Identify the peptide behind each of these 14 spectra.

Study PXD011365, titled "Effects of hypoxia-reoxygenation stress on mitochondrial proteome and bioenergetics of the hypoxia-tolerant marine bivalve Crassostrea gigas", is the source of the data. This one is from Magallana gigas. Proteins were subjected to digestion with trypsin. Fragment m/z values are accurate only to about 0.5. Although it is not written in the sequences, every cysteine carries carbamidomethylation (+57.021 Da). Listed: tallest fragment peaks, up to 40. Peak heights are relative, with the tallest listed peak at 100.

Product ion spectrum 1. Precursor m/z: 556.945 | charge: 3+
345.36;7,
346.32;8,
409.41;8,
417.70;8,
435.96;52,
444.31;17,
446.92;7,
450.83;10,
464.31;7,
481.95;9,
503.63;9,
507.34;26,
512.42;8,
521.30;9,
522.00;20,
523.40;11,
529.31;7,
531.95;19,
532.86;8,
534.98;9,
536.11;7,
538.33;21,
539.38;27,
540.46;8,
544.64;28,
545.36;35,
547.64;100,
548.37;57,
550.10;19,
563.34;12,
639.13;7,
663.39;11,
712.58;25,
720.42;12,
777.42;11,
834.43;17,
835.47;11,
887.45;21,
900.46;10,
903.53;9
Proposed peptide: KTYAVGSQGGGGVDTSGK
Probability correct: 99%
Formula: C69H113N21O27
Calculated mass: 1667.8115 Da
Share of listed intensity explained: 24%
Bonds covered: 8 of 17
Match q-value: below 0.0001
Peak identities: b5-H2O+ 545.36; y5+ 507.34; y10+ 834.43; y8+ 720.42; b5+ 563.34; y7+ 663.39; y9+ 777.42; b12-H2O++ 523.40; y11++ 481.95; y10++ 417.70; b9++ 446.92; b4+ 464.31

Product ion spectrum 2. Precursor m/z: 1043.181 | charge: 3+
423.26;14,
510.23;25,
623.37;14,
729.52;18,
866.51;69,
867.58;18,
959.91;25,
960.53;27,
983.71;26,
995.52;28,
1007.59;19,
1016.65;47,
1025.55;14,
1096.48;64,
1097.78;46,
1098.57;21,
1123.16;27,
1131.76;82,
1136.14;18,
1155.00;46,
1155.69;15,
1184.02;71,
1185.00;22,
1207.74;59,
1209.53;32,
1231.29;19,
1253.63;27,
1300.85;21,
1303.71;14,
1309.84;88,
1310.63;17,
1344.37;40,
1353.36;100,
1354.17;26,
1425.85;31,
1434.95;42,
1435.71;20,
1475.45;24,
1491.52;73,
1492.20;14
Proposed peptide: HMITGDAEDILNFVSQFLTEDQLSYLK
Probability correct: 90%
Formula: C140H215N33O46S
Calculated mass: 3126.5220 Da
Share of listed intensity explained: 61%
Bonds covered: 10 of 26
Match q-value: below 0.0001
Peak identities: b24++ 1353.36; b23++ 1309.84; b20++ 1131.76; b26++ 1491.52; y7+ 866.51; y9+ 1096.48; b18++ 1016.65; b25++ 1434.95; b24-H2O++ 1344.37; y10+ 1209.53; b25-H2O++ 1425.85; y8+ 995.52; b17++ 959.91; y4+ 510.23; b23-H2O++ 1300.85; b18-H2O++ 1007.59; b13++ 729.52; y7+ isotope 867.58; y5+ 623.37; y3+ 423.26

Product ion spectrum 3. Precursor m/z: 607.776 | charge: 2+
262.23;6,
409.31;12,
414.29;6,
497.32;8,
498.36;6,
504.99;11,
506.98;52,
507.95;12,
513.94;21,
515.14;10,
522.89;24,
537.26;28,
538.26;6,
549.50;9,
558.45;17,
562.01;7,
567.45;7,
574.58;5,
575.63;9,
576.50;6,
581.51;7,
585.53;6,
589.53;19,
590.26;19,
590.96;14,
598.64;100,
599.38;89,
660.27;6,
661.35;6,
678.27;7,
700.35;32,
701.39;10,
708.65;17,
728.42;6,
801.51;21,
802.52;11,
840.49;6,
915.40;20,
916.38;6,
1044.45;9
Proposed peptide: VAENTYQM(+15.99)SR
Probability correct: 99%
Formula: C49H79N15O19S
Calculated mass: 1213.5397 Da
Share of listed intensity explained: 54%
Bonds covered: 8 of 9
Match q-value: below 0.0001
Peak identities: p-H2O++ 598.64; y5+ 700.35; y4+ 537.26; y8++ 522.89; y6+ 801.51; y8-H2O++ 513.94; y7+ 915.40; y9++ 558.45; y3+ 409.31; y6+ isotope 802.52; y5+ isotope 701.39; y8+ 1044.45; y9-H2O++ 549.50; b5-H2O+ 497.32; b6+ 678.27; y7+ isotope 916.38; y4+ isotope 538.26; b4+ 414.29; y2+ 262.23; b6-NH3+ 661.35; b6-H2O+ 660.27

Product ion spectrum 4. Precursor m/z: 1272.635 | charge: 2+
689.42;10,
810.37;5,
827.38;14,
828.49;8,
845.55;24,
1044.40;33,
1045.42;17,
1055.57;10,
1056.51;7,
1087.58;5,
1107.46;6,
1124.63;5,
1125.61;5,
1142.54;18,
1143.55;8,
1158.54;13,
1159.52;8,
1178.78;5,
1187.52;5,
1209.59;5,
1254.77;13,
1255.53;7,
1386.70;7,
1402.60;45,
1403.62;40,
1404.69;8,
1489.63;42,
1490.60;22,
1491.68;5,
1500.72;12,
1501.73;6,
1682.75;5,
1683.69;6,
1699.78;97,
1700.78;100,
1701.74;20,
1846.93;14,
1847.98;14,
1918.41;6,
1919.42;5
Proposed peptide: GLSLQQAFPLSPFNPEESGANANR
Probability correct: 90%
Formula: C111H170N32O37
Calculated mass: 2543.2405 Da
Share of listed intensity explained: 86%
Bonds covered: 9 of 23
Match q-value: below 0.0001
Peak identities: y16+ isotope 1700.78; y16+ 1699.78; y13+ 1402.60; y14+ 1489.63; y13+ isotope 1403.62; y10+ 1044.40; b8+ 845.55; y14+ isotope 1490.60; b11+ 1142.54; y10+ isotope 1045.42; y17+ 1846.93; b8-H2O+ 827.38; y17+ isotope 1847.98; y11+ 1158.54; b14+ 1500.72; y7+ 689.42; b10+ 1055.57; y11+ isotope 1159.52; b11+ isotope 1143.55; b10+ isotope 1056.51; b13+ 1386.70; b14+ isotope 1501.73; y16-NH3+ isotope 1683.69; y20++ 1087.58; b11-H2O+ 1124.63; y22-H2O++ 1178.78; y16-NH3+ 1682.75; y22++ 1187.52

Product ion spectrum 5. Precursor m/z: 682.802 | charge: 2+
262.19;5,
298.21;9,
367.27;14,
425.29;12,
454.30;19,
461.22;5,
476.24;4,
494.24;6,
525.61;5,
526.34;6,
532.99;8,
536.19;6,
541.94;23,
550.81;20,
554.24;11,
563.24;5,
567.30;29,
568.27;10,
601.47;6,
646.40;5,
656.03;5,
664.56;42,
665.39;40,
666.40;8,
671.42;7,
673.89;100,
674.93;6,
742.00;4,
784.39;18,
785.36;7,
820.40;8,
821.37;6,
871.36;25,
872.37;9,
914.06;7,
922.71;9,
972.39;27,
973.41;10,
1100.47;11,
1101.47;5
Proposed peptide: YTQTSTEEYSR
Probability correct: 99%
Formula: C57H85N15O24
Calculated mass: 1363.5892 Da
Share of listed intensity explained: 55%
Bonds covered: 8 of 10
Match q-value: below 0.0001
Peak identities: p-H2O++ 673.89; y8+ 972.39; y7+ 871.36; y9-H2O++ 541.94; y9++ 550.81; y6+ 784.39; y3+ 425.29; y9+ 1100.47; y4+ 554.24; y8+ isotope 973.41; y7+ isotope 872.37; y6+ isotope 785.36; y4-H2O+ 536.19; b4+ 494.24; y10++ 601.47; b5-H2O+ 563.24; y2+ 262.19; y9+ isotope 1101.47; b4-H2O+ 476.24

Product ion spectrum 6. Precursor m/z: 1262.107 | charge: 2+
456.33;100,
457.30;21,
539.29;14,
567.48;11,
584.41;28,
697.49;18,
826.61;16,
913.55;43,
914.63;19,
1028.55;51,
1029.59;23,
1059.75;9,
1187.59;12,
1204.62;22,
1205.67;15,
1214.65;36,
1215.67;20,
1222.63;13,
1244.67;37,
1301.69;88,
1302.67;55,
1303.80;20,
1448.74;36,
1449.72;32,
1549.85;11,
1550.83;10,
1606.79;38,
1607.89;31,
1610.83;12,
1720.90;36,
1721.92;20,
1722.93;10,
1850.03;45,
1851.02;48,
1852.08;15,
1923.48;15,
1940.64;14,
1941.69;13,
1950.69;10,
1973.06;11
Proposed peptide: SDSVVSVENGTFSWDSELQPALR
Probability correct: 99%
Formula: C109H167N29O40
Calculated mass: 2522.1925 Da
Share of listed intensity explained: 82%
Bonds covered: 13 of 22
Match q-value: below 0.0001
Peak identities: y4+ 456.33; y11+ 1301.69; y11+ isotope 1302.67; y9+ 1028.55; y16+ isotope 1851.02; y16+ 1850.03; y8+ 913.55; y14+ 1606.79; y15+ 1720.90; y10+ 1214.65; y12+ 1448.74; y12+ isotope 1449.72; y14+ isotope 1607.89; y5+ 584.41; y9+ isotope 1029.59; b12-H2O+ 1204.62; y4+ isotope 457.30; y15+ isotope 1721.92; y10+ isotope 1215.67; y8+ isotope 914.63; y6+ 697.49; y7+ 826.61; b12-H2O+ isotope 1205.67; b12+ 1222.63; b15+ 1610.83; y13+ 1549.85; y13+ isotope 1550.83

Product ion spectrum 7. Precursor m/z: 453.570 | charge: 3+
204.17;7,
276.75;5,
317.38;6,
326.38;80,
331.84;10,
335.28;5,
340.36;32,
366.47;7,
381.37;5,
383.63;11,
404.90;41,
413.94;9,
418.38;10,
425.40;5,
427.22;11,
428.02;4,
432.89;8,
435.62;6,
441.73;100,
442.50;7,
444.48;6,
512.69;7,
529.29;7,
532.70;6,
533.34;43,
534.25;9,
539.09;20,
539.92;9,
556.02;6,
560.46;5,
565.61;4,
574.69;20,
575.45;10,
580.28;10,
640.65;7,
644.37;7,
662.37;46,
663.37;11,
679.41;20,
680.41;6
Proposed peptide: ELHAFVEDTIGK
Probability correct: 99%
Formula: C61H95N15O20
Calculated mass: 1357.6878 Da
Share of listed intensity explained: 42%
Bonds covered: 6 of 11
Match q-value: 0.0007
Peak identities: y6+ 662.37; y5+ 533.34; b7-H2O++ or y11-H2O+++ 404.90; b6-H2O++ 340.36; b6-H2O+ 679.41; y6+ isotope 663.37; y4+ 418.38; b5-H2O+ 580.28; y6++ 331.84; b7++ 413.94; y5+ isotope 534.25; y2+ 204.17; y3+ 317.38; b6-H2O+ isotope 680.41; y7++ 381.37

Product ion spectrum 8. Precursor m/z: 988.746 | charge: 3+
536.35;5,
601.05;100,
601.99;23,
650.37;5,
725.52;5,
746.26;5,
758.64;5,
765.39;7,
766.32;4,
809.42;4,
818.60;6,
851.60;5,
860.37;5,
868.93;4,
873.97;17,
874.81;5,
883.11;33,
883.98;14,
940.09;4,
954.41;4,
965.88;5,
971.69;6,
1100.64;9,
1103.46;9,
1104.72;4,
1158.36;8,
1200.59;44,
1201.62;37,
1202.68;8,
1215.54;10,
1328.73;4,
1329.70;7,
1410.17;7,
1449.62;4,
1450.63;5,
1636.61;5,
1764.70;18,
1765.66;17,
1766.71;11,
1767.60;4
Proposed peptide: KPDDWDDEM(+15.99)DGEWEPPQIDNPEYK
Probability correct: 90%
Formula: C129H178N30O49S
Calculated mass: 2963.2080 Da
Share of listed intensity explained: 75%
Bonds covered: 9 of 23
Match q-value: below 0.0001
Peak identities: y10++ 601.05; y10+ 1200.59; y10+ isotope 1201.62; b14++ 883.11; b14+ 1764.70; b14+ isotope 1765.66; b14-H2O++ 873.97; y9+ 1103.46; b18++ 1100.64; b19++ 1158.36; y6+ 765.39; y11+ 1329.70; b13++ 818.60; y14++ 851.60; y12++ 758.64; y5+ 650.37; b12+ isotope 1450.63; y7-H2O+ 860.37; y4+ 536.35; b12++ 725.52; b12+ 1449.62; y6+ isotope 766.32; b13-H2O++ 809.42; y18++ 1104.72

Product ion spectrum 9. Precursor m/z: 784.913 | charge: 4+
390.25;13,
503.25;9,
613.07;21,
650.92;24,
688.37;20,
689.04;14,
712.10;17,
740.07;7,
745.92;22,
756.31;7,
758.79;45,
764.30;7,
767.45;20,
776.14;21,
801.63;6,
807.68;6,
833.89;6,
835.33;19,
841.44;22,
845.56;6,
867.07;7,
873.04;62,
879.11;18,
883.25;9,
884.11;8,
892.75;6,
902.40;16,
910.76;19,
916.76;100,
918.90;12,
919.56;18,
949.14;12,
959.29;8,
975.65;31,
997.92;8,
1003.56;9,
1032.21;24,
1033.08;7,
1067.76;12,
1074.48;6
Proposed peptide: HQAFEAELAANADRLQALLATGQTLIDQK
Probability correct: 90%
Formula: C136H222N40O45
Calculated mass: 3135.6313 Da
Share of listed intensity explained: 47%
Bonds covered: 9 of 28
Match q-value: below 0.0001
Peak identities: b26+++ 916.76; b18++ 975.65; y12++ or b18+++ 650.92; b19++ 1032.21; b21+++ 745.92; b5+ or b17+++ 613.07; b20+++ 712.10; y8+ 902.40; y3+ 390.25; b20++ 1067.76; b17++ 918.90; y4+ 503.25; y9+ 1003.56; b16++ 883.25; y7+ 845.56; y10+ 1074.48

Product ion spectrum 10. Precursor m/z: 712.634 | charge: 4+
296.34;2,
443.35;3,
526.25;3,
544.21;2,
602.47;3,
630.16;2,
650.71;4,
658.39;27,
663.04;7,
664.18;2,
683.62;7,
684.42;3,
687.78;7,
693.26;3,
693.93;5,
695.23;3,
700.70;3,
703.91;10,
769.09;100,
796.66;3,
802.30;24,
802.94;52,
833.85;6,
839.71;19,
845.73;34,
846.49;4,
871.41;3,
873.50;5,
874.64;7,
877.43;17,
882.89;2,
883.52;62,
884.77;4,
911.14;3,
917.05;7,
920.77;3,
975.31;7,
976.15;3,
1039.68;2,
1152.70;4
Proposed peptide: VTLETPEEPIHPAEELYGIVGANLKK
Probability correct: 90%
Formula: C129H207N31O41
Calculated mass: 2846.5066 Da
Share of listed intensity explained: 53%
Bonds covered: 5 of 25
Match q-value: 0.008
Peak identities: y21+++ 769.09; y24+++ 883.52; y23+++ 845.73; y23-H2O+++ 839.71; y24-H2O+++ 877.43; y21++ 1152.70; b4+ 443.35; b5-H2O+ 526.25; b5+ 544.21; y19++ 1039.68

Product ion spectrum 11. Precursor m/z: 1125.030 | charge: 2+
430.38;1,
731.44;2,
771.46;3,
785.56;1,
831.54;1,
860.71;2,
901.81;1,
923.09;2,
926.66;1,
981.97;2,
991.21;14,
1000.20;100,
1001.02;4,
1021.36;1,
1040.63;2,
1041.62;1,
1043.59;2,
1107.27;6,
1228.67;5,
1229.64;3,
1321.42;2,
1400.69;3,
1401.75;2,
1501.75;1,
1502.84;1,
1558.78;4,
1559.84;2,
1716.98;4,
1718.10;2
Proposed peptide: YSPGGAGTGTGDGMNYYAVIVAK
Probability correct: 99%
Formula: C99H149N25O33S
Calculated mass: 2248.0470 Da
Share of listed intensity explained: 82%
Bonds covered: 8 of 22
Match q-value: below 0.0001
Peak identities: y21++ 1000.20; y21-H2O++ 991.21; y11+ 1228.67; y17+ 1716.98; y15+ 1558.78; y13+ 1400.69; y11+ isotope 1229.64; y15+ isotope 1559.84; y9+ 1040.63; y17+ isotope 1718.10; y13+ isotope 1401.75; y8+ 926.66; y4+ 430.38; y9+ isotope 1041.62

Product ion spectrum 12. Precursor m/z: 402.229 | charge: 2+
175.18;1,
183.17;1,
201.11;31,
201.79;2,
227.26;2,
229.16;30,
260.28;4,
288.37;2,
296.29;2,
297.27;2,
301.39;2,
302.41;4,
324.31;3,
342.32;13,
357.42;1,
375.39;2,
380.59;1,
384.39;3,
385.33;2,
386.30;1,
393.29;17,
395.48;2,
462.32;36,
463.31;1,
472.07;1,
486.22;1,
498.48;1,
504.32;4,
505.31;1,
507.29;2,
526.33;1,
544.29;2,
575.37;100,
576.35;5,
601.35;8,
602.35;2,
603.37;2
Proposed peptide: DLISDLK
Probability correct: 95%
Formula: C35H62N8O13
Calculated mass: 802.4436 Da
Share of listed intensity explained: 83%
Bonds covered: 3 of 6
Peak identities: y5+ 575.37; y4+ 462.32; a2+ 201.11; b2+ 229.16; p-H2O++ 393.29; b3+ 342.32; y5+ isotope 576.35; y2+ 260.28; b3-H2O+ 324.31; b5+ 544.29; y5++ 288.37; y4+ isotope 463.31

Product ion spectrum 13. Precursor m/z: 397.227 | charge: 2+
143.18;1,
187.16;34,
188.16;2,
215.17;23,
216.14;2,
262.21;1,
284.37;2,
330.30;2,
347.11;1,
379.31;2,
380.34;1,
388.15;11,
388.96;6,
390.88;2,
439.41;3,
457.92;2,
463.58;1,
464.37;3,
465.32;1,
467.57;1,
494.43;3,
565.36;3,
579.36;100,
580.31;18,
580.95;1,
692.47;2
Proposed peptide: TLDGFIK
Probability correct: 90%
Formula: C37H60N8O11
Calculated mass: 792.4382 Da
Share of listed intensity explained: 84%
Bonds covered: 2 of 6
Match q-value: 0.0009
Peak identities: y5+ 579.36; a2+ 187.16; b2+ 215.17; y5+ isotope 580.31; p-H2O++ 388.15; y4+ 464.37; b3+ 330.30; y4+ isotope 465.32

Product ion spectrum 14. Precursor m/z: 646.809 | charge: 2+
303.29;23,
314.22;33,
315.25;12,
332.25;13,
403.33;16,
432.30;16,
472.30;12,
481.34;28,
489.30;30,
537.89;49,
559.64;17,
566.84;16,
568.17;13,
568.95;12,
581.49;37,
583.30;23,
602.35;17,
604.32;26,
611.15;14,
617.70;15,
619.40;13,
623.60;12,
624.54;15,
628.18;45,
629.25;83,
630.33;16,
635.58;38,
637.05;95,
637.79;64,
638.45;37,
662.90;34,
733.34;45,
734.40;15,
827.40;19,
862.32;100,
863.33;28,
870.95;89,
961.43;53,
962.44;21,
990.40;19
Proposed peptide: MSIVEEDGEKR
Probability correct: 99%
Formula: C52H89N15O21S
Calculated mass: 1291.6078 Da
Share of listed intensity explained: 50%
Bonds covered: 9 of 10
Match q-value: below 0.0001
Peak identities: y7+ 862.32; p-H2O++ 637.79; y8+ 961.43; y9++ 537.89; y6+ 733.34; y10++ 581.49; b3-H2O+ 314.22; y4+ 489.30; y7+ isotope 863.33; y8++ 481.34; y5+ 604.32; y2+ 303.29; y8+ isotope 962.44; b9+ 990.40; a4+ 403.33; y3+ 432.30; y6+ isotope 734.40; b3+ 332.25; y4-NH3+ or y8-H2O++ 472.30